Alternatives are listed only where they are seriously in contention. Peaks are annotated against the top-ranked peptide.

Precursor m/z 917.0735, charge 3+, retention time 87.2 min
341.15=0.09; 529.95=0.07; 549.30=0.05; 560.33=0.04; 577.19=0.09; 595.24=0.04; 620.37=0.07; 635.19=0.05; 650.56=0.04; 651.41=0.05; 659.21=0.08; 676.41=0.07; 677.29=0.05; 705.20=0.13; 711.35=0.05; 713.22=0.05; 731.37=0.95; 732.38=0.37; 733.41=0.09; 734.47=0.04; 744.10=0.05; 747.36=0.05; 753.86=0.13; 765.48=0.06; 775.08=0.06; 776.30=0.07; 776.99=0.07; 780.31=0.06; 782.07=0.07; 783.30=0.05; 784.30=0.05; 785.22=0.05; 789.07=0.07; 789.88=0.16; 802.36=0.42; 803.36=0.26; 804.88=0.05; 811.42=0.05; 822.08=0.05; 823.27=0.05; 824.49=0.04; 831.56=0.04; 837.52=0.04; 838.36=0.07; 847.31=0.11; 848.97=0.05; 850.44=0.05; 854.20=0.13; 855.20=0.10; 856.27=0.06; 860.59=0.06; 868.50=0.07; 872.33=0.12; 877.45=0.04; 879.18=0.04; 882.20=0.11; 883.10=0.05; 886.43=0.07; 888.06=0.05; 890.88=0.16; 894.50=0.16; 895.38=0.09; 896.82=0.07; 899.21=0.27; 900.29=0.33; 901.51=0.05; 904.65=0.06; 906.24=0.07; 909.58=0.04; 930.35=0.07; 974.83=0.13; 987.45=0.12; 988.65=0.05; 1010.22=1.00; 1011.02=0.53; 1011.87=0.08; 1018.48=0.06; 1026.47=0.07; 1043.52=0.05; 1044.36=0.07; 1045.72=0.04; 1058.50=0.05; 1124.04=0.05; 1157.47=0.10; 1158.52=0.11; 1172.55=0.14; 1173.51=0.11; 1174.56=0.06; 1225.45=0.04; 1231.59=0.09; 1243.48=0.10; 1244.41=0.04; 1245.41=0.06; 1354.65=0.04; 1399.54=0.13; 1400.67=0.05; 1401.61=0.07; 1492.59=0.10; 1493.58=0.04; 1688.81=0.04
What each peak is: 1010.22 b19++; 731.37 y6; 802.36 y7; 732.38 y6 M+1; 803.36 y7 M+1; 1172.55 b10; 974.83 b18++ or y18-H2O++; 854.20 y16++; 1399.54 b13; 753.86 y14++; 987.45 y9; 882.20 b16++; 1173.51 b10 M+1; 1243.48 b11; 1157.47 b22-H2O++ or b22-NH3++; 577.19 b5-H2O; 1026.47 b9-NH3; 1043.52 b9; 1400.67 b13 M+1; 595.24 b5; 1244.41 b11 M+1
Best hit: FGQDFSTFLEAGVEM[Dioxidation]AGQAPSQEDR
Assignment confidence: 40%
Precursor neutral mass: 2748.199 Da

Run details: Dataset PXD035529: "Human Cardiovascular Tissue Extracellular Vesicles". Sample details: organism: Homo sapiens; material: carotid artery tissue extracellular vesicles. Digestion protease: trypsin. The peptide ions were fragmented by CID; the mass spectrometer was Orbitrap Fusion Lumos. Low-resolution MS/MS; allow 0.5 m/z on fragment masses.